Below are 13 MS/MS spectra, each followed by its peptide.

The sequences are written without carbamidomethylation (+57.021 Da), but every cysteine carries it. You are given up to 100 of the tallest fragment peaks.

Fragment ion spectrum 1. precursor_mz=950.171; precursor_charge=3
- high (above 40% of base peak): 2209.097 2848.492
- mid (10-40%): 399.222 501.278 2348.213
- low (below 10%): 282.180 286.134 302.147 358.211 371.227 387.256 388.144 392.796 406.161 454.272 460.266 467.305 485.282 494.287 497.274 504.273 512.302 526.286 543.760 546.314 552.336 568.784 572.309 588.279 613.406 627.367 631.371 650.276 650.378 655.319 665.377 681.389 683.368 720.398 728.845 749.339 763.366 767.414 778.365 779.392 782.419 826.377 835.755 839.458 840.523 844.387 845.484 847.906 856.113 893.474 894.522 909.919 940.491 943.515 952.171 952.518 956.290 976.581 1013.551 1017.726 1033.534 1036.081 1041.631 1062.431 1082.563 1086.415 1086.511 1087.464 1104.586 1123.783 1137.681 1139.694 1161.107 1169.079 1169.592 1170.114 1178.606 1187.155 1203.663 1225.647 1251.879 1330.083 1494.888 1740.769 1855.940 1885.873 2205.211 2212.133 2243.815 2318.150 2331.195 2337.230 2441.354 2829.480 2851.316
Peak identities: 501.278 is y4; 763.366 is y6 +FD; 1086.511 is y8 +HW; 543.760 is y8^2+; 1885.873 is y16; 2209.097 is y19 +PIL; 2337.230 is y20 +K; 1225.647 is y21^2+ +L; 286.134 is b3 +GDL; 399.222 is b4 +L; 512.302 is b5 +L; 2348.213 is b21; 2331.195 is b21-17; 371.227 is a4; 2848.492 is precursor; 552.336 is int(PILEV)
Rank 1: GDLLLKPILEVAGQDISHWFDPQTR [90%]
Molecular formula: C130H202N34O38
Share of listed intensity explained: 53%
Protein's organism: Mus musculus
Precursor neutral mass: 2847.491 Da
Residues the ladder does not order: G1-L3, P7-L9, E10-S17, H18-W19, F20-D21, P22-R25

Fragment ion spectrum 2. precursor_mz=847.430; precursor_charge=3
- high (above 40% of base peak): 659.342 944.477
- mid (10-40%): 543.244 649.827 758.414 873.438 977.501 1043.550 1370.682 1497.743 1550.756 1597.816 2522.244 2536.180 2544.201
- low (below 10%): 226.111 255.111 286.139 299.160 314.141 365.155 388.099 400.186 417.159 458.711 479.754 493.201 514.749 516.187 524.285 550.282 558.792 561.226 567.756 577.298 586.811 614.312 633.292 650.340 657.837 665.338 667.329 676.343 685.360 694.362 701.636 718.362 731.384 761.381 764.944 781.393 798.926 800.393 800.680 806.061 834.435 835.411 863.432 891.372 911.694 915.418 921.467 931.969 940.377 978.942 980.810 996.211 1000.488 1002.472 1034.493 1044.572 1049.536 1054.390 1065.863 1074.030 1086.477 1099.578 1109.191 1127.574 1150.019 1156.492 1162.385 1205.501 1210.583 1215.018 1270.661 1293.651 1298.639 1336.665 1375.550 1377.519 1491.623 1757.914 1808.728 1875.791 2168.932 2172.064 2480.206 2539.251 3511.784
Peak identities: 659.342 is y6; 758.414 is y7 +V; 873.438 is y8 +D; 944.477 is y9 +A; 1043.550 is y10 +V; 1000.488 is b8; 1099.578 is b9 +V; 550.282 is b9^2+; 614.312 is b10^2+ +Q; 1298.639 is b11 +A; 649.827 is b11^2+; 685.360 is b12^2+ +A; 1497.743 is b13 +Q; 798.926 is b14^2+ +V; 834.435 is b15^2+ +A; 577.298 is y11-18^2+; 1210.583 is b10-17; 676.343 is b12-18^2+; 1270.661 is a11; 286.139 is int(VAD); 524.285 is int(PQVQA)
Rank 1: FTFHLEPQVQAAQVADVPATSQR [90%]
Molecular formula: C113H174N32O35
Share of listed intensity explained: 42%
Protein's organism: Mus musculus
Precursor neutral mass: 2539.268 Da
Residues the ladder does not order: F1-Q8, P18-R23

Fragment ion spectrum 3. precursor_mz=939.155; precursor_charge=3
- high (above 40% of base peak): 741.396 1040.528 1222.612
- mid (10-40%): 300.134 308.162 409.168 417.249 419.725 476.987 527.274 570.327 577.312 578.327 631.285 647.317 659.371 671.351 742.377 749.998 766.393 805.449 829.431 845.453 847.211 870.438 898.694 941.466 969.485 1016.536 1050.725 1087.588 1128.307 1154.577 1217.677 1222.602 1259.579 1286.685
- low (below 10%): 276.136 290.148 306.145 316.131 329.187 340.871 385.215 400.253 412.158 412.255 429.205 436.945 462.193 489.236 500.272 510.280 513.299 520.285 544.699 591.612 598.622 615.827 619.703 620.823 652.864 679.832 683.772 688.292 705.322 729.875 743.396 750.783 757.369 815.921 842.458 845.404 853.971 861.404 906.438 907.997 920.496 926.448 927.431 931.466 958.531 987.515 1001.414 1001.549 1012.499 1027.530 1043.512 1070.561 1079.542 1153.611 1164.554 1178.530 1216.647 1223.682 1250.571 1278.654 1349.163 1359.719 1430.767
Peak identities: 417.249 is y4; 659.371 is y6 +EL; 845.453 is y7 +W; 958.531 is y8 +L; 1087.588 is y9 +E; 1286.685 is y11 +AQ; 578.327 is b5; 741.396 is b6 +Y; 419.725 is b7^2+ +P; 969.485 is b8 +M; 1040.528 is b9 +A; 1153.611 is b10 +L; 577.312 is b10^2+; 620.823 is b11^2+ +S; 729.875 is b13^2+ +FA; 329.187 is y3-17; 513.299 is y5-17; 1070.561 is y9-17; 1222.612 is b11-18; 290.148 is int(FAA); 306.145 is int(SFA); 316.131 is int(WE); 489.236 is int(VEYP)
Rank 1: HVLVEYPMALSFAAAQELWELAAQK [99%]
Molecular formula: C131H199N31O36S
Share of listed intensity explained: 43%
Protein's organism: Mus musculus
Precursor neutral mass: 2814.443 Da
Residues the ladder does not order: H1-E5, F12-A13, A15-Q16, E20-L21, A22-K25

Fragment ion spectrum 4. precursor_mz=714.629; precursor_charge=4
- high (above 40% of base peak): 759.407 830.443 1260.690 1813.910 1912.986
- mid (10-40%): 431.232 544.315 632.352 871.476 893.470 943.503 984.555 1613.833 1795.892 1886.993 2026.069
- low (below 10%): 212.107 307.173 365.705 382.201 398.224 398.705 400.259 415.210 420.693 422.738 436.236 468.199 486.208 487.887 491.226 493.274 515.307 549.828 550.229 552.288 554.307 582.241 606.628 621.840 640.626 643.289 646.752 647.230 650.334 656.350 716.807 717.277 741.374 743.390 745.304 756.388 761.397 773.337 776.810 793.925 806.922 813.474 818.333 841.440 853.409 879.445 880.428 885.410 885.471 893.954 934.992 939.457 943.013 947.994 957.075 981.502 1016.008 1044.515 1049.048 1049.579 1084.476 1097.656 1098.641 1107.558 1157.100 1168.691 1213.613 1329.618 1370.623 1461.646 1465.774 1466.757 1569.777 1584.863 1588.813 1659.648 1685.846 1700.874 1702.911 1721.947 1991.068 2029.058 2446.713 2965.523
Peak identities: 431.232 is y4; 544.315 is y5 +I; 759.407 is y7 +QS; 830.443 is y8 +A; 1049.579 is y19^2+; 871.476 is b7; 436.236 is b7^2+; 984.555 is b8 +L; 1097.656 is b9 +L; 1168.691 is b10 +A; 1465.774 is b12 +CH; 806.922 is b13^2+ +F; 1813.910 is b15 +SN; 1912.986 is b16 +V; 2026.069 is b17 +L; 1049.048 is b18^2+ +A; 307.173 is b3-18; 741.374 is b6-17; 656.350 is b11-17^2+; 841.440 is b14-18^2+; 1795.892 is b15-18; 947.994 is b16-18^2+; 486.208 is int(HFSN)
Rank 1: VQPRNYLLLACHFSNVLAQSIQAGR [99%]
Molecular formula: C126H203N39O35S
Share of listed intensity explained: 50%
Protein's organism: Mus musculus
Precursor neutral mass: 2854.487 Da
Residues the ladder does not order: V1-Y6, C11-H12, S14-N15, Q19-S20, Q22-R25

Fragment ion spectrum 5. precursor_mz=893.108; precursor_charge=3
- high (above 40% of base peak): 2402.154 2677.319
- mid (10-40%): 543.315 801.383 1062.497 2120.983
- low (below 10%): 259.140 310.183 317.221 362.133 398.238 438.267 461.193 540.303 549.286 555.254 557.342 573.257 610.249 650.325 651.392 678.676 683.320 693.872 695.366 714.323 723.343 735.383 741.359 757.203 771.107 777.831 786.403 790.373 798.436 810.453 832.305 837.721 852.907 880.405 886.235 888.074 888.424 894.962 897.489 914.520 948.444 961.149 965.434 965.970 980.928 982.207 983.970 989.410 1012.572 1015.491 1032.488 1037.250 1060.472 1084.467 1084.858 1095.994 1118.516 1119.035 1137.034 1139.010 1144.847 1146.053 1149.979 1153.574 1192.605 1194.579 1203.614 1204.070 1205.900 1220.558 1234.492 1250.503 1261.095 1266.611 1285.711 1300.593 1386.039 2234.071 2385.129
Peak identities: 317.221 is y3 +AVK; 543.315 is y5 +PE; 1012.572 is y9; 1285.711 is y11 +CL; 693.872 is y12^2+ +T; 1032.488 is y17^2+; 2120.983 is y18 +G; 2234.071 is y19 +I; 2402.154 is y21 +PA; 557.342 is b5; 880.405 is y15-17^2+; 2385.129 is y21-17; 259.140 is b2-17; 2677.319 is precursor
Rank 1: FKPAIGTWDCDTCLVQNKPEAVK [90%]
Molecular formula: C118H185N31O36S2
Share of listed intensity explained: 45%
Protein's organism: Mus musculus
Precursor neutral mass: 2676.302 Da
Residues the ladder does not order: F1-K2, P3-A4, T7-D11, C13-L14, V15-K18, P19-E20, A21-K23

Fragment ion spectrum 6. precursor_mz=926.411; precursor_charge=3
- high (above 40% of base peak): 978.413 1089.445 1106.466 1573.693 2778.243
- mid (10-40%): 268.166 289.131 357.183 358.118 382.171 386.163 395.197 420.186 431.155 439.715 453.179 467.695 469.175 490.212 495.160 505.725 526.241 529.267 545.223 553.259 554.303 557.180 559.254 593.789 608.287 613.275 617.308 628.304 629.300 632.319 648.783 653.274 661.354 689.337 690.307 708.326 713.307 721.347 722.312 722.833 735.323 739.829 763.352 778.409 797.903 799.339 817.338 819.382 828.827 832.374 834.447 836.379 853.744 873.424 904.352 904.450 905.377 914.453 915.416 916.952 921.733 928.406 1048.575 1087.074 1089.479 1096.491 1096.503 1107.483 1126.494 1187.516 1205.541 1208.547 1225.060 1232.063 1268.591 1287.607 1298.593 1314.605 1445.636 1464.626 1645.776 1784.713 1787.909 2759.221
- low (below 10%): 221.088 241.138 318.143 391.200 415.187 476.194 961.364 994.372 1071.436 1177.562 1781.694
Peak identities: 632.319 is y5; 689.337 is y6 +G; 978.413 is y8 +CE; 1106.466 is y9 +Q; 1205.541 is y10 +V; 1096.491 is b9; 1314.605 is b11 +FA; 722.312 is b12^2+ +E; 836.379 is b14^2+ +EV; 1089.445 is y9-17; 545.223 is y9-17^2+; 1187.516 is y10-18; 1445.636 is y12-18; 832.374 is y14-18^2+; 817.338 is b7-17; 915.416 is b8-18; 613.275 is b10-18^2+; 713.307 is b12-18^2+; 289.131 is a3
Rank 1: CGVCQKTVYFAEEVQCEGNSFHK [90%]
Molecular formula: C118H177N33O39S3
Share of listed intensity explained: 28%
Protein's organism: Mus musculus
Precursor neutral mass: 2776.211 Da
Residues the ladder does not order: C1-Y9, F10-A11, C16-E17, N19-K23

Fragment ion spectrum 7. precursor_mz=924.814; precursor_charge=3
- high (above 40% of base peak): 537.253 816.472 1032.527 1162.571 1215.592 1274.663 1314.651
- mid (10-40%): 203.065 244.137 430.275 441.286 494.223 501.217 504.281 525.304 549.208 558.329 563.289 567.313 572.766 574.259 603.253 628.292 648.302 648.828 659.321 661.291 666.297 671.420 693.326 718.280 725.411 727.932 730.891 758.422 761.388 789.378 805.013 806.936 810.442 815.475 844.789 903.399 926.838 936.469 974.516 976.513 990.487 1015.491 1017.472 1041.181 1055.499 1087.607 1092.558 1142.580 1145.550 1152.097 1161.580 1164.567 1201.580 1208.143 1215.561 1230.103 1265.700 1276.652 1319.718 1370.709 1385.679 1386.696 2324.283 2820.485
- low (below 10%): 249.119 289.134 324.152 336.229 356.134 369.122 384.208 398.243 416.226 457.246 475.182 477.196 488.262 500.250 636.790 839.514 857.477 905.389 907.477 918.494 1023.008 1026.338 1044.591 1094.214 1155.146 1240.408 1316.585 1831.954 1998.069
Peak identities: 430.275 is y4; 558.329 is y5 +Q; 671.420 is y6 +I; 815.475 is y8 +GS; 488.262 is y9^2+ +C; 1032.527 is y10 +G; 1161.580 is y11 +E; 1274.663 is y12 +L; 661.291 is b7; 903.399 is b9 +QN; 1215.592 is b13; 1314.651 is b14 +V; 1385.679 is b15 +A; 1015.491 is y10-17; 572.766 is y11-17^2+; 1370.709 is y13-17; 1055.499 is b11-18; 398.243 is int(IQGV)
Rank 1: GMGSSQLQNLGAAVAILEGCGSIQGVVR [90%]
Molecular formula: C115H198N36O39S2
Share of listed intensity explained: 32%
Protein's organism: Mus musculus
Precursor neutral mass: 2771.420 Da
Residues the ladder does not order: G1-L7, Q8-N9, L10-A13, G21-S22, G25-R28

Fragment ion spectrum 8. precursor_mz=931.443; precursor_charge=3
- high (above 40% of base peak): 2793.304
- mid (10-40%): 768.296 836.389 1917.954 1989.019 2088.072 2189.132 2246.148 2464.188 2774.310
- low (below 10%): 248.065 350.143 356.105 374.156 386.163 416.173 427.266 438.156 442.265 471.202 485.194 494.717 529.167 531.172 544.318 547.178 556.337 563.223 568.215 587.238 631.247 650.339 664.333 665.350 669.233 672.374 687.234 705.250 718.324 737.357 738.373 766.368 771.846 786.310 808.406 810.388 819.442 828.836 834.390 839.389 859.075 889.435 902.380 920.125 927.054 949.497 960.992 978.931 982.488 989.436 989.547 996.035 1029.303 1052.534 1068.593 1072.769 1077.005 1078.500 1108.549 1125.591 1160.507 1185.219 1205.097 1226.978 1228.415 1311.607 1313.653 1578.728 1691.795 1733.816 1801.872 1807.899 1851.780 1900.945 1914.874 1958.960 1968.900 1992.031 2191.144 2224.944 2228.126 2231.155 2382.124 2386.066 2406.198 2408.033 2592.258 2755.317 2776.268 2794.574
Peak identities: 664.333 is y6; 836.389 is y8 +GD; 1078.500 is y10 +EL; 1578.728 is y14; 1691.795 is y15 +L; 1917.954 is y17 +LL; 1989.019 is y18 +A; 2088.072 is y19 +V; 2189.132 is y20 +T; 2246.148 is y21 +G; 2406.198 is y22 +C; 2592.258 is y24 +EG; 547.178 is b5; 705.250 is b7 +GT; 1900.945 is y17-17; 2228.126 is y21-18; 529.167 is b5-18; 687.234 is b7-18; 786.310 is b8-18
Rank 1: EAEGCGTVALLLEHSFELGDGANFQK [90%]
Molecular formula: C121H186N32O42S
Share of listed intensity explained: 33%
Protein's organism: Mus musculus
Precursor neutral mass: 2791.307 Da
Residues the ladder does not order: E1-A2, E3-G4, E13-F16, E17-L18, G19-D20, G21-K26

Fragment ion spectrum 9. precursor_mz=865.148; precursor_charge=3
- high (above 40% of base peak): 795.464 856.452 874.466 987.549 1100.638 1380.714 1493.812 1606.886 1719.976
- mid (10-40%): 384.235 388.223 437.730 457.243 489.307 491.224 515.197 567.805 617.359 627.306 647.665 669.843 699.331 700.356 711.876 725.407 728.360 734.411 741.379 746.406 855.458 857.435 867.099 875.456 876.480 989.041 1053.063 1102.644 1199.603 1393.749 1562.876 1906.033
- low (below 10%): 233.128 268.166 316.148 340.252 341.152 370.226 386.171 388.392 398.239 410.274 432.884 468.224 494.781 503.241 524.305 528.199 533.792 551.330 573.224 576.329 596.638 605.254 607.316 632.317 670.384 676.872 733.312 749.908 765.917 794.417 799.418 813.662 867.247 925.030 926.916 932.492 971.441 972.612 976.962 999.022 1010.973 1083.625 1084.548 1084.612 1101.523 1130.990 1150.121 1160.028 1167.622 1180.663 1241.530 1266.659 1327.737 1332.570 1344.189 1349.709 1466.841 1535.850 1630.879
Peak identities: 489.307 is y4; 617.359 is y5 +Q; 746.406 is y6 +E; 874.466 is y7 +Q; 437.730 is y7^2+; 987.549 is y8 +I; 1100.638 is y9 +L; 1327.737 is y11 +NI; 1630.879 is y14 +TSD; 410.274 is b4; 670.384 is b6 +PY; 576.329 is b11^2+; 1266.659 is b12 +D; 1380.714 is b13 +N; 1493.812 is b14 +I; 1606.886 is b15 +L; 1719.976 is b16 +I; 989.041 is b18^2+ +QE; 1053.063 is b19^2+ +Q; 1167.622 is b21^2+ +TQ; 856.452 is y7-18; 857.435 is y7-17; 1083.625 is y9-17; 855.458 is y15-18^2+; 1906.033 is y17-18; 524.305 is b10-17^2+; 567.805 is b11-17^2+; 386.171 is int(QEQ); 457.243 is int(PYPV)
Rank 1: APLKPYPVPTSDNILIQEQTQLK [99%]
Molecular formula: C118H193N29O36
Share of listed intensity explained: 52%
Protein's organism: Mus musculus
Precursor neutral mass: 2592.422 Da
Residues the ladder does not order: A1-K4, P5-Y6, P7-P9, T10-S11, T20-Q21, L22-K23

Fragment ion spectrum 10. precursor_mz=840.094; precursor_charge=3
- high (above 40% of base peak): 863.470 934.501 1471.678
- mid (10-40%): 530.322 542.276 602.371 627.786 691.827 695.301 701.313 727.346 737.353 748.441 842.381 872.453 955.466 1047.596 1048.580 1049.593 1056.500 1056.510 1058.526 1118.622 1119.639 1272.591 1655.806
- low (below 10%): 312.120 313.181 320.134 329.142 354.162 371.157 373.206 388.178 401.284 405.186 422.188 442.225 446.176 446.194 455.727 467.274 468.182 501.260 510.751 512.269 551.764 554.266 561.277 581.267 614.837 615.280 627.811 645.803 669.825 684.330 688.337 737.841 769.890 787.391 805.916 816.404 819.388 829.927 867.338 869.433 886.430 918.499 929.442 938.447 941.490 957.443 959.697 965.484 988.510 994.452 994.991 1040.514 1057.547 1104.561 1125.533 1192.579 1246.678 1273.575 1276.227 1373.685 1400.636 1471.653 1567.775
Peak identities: 401.284 is y3 +LIR; 530.322 is y4 +E; 748.441 is y6 +FA; 863.470 is y7 +D; 934.501 is y8 +A; 1047.596 is y9 +L; 1118.622 is y10 +A; 1246.678 is y11 +Q; 468.182 is b4; 581.267 is b5 +L; 695.301 is b6 +N; 842.381 is b7 +F; 955.466 is b8 +L; 1056.510 is b9 +T; 1272.591 is b11 +SE; 1400.636 is b12 +Q; 1471.678 is b13 +A; 1655.806 is b15 +LA; 614.837 is y11-18^2+; 829.927 is y15-18^2+; 938.447 is b8-17; 1125.533 is b10-18; 627.786 is b11-18^2+; 691.827 is b12-18^2+; 727.346 is b13-18^2+; 819.388 is b15-18^2+
Rank 1: DSQHLNFLTSEQALADFAELIR [99%]
Molecular formula: C111H172N30O37
Share of listed intensity explained: 57%
Protein's organism: Mus musculus
Precursor neutral mass: 2517.260 Da
Residues the ladder does not order: D1-H4, S10-E11, F17-A18, L20-R22

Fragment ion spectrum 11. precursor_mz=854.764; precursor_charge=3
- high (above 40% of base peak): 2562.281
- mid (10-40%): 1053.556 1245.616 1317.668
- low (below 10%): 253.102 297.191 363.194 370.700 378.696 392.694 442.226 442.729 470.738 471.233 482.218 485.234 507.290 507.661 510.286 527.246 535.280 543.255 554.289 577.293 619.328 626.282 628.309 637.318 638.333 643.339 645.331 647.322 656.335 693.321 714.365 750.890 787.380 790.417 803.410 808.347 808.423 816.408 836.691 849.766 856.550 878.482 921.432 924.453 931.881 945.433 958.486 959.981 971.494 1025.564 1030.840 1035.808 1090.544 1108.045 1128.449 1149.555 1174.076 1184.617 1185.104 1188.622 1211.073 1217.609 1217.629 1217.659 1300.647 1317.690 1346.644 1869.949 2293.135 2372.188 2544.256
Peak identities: 693.321 is y7; 808.347 is y8 +D; 921.432 is y9 +I; 1245.616 is y12 +PNI; 1346.644 is y13 +T; 958.486 is y18^2+; 647.322 is b7; 392.694 is b8^2+ +H; 442.226 is b9^2+ +V; 470.738 is b10^2+ +G; 1053.556 is b11 +L; 1317.668 is b13 +YT; 1869.949 is b18; 2293.135 is y22-18; 1300.647 is b13-17; 619.328 is a7; 1025.564 is a11; 2562.281 is precursor
Rank 1: HGGPGLQHVGLYTPNIIDASEGMAK [90%]
Molecular formula: C112H176N32O35S
Share of listed intensity explained: 63%
Protein's organism: Mus musculus
Precursor neutral mass: 2561.270 Da
Residues the ladder does not order: H1-Q7, P14-I16, A19-K25

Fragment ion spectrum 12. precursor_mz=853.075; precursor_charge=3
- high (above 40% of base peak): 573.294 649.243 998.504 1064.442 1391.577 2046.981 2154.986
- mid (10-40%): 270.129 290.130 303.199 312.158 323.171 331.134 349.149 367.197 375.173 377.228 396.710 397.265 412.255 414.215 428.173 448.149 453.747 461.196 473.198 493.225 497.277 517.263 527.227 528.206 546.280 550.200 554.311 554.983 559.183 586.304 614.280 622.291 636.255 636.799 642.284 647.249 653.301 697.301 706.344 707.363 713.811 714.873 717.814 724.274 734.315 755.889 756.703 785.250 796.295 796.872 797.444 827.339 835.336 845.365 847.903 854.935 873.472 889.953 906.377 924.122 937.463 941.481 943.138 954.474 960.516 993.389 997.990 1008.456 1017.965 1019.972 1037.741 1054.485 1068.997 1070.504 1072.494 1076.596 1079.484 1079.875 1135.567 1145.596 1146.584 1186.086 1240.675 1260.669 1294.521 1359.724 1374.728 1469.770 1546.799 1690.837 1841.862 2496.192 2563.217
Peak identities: 797.444 is y6; 960.516 is y7 +Y; 1145.596 is y9 +AN; 573.294 is y9^2+; 1359.724 is y11 +TL; 889.953 is y15^2+; 954.474 is y16^2+ +E; 997.990 is y17^2+ +S; 2154.986 is y18 +C; 756.703 is y19^3+ +L; 290.130 is b3 +TST; 1240.675 is y10-18; 707.363 is y12-17^2+; 1690.837 is y14-17; 1068.997 is y18-18^2+
Rank 1: TSTLCSEAYNATLANYHSWIVR [90%]
Molecular formula: C112H169N31O36S
Share of listed intensity explained: 20%
Protein's organism: Mus musculus
Precursor neutral mass: 2556.203 Da
Residues the ladder does not order: T1-T3, A8-A11, T12-L13, A14-N15, H17-R22

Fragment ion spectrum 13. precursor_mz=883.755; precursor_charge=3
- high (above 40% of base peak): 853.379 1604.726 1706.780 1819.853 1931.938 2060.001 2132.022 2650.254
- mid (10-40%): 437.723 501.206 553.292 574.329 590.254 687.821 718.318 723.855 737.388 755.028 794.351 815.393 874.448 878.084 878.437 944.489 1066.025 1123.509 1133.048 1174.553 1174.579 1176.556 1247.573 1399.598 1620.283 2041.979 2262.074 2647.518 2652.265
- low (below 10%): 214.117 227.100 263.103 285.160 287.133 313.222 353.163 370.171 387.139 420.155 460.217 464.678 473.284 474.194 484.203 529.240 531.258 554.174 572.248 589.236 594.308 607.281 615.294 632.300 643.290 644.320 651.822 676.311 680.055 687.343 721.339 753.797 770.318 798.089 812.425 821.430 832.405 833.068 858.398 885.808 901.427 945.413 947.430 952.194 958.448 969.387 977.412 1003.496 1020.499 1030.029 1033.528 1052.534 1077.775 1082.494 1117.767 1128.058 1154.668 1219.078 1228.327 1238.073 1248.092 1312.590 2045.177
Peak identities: 473.284 is y5; 574.329 is y6 +T; 737.388 is y7 +Y; 874.448 is y8 +H; 437.723 is y8^2+; 1003.496 is y9 +E; 1174.553 is y11 +GN; 651.822 is y12^2+ +Q; 687.343 is y13^2+ +A; 1604.726 is y15 +CA; 853.379 is y16^2+ +T; 1931.938 is y18 +LL; 2060.001 is y19 +Q; 1066.025 is y20^2+ +A; 2262.074 is y21 +M; 214.117 is b3 +GVG; 590.254 is b7; 718.318 is b8 +Q; 944.489 is b10 +LL; 1238.073 is b25^2+; 643.290 is y12-17^2+; 794.351 is y15-17^2+; 901.427 is y17-17^2+; 2041.979 is y19-18; 370.171 is b5-18; 501.206 is b6-18; 572.248 is b7-18; 878.084 is precursor-17^3+
Rank 1: GVGSSMAQLLTCAAQGNEHYTGVAAR [99%]
Molecular formula: C109H177N35O38S2
Share of listed intensity explained: 41%
Protein's organism: Mus musculus
Precursor neutral mass: 2648.243 Da
Residues the ladder does not order: G1-G3, C12-A13, G16-N17, G22-A25

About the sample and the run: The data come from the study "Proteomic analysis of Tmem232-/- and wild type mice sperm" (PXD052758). The sample is from Mus musculus. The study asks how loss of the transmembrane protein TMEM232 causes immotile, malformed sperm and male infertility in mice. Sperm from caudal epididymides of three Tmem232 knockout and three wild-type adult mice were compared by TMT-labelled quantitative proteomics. Digest: trypsin. The instrument used was timsTOF Pro. Fragment m/z values are singly charged equivalents where a charge could be assigned, and as recorded otherwise.